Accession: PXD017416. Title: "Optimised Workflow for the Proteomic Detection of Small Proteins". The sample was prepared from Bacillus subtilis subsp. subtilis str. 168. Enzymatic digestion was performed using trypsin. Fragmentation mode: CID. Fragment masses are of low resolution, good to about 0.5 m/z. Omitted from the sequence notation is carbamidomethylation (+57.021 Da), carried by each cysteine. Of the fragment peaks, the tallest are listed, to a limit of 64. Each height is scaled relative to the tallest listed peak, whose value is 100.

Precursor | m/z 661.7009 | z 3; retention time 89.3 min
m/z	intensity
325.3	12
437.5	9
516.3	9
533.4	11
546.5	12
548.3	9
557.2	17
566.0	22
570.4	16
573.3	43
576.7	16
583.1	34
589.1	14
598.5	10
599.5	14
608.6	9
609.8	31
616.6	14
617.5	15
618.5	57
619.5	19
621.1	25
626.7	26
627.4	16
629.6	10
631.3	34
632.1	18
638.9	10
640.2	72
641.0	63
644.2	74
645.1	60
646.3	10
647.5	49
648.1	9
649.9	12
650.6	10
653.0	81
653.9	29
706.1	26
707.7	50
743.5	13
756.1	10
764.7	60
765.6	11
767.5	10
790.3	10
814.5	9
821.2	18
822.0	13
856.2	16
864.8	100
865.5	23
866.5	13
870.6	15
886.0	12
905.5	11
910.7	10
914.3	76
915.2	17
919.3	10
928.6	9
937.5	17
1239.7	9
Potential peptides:
1. (+43.01)-IVSINPADKEEVVGRVSK 80%
Measured neutral mass: 1982.081 Da
Peak identities: 437.5 y8++ | 546.5 y5 | 566.0 y10++ | 570.4 b5 | 609.8 y17+++ | 707.7 y13++ | 764.7 y14++ | 821.2 y15++ | 864.8 y16++ | 914.3 y17++ | 919.3 b17++ | 1239.7 b11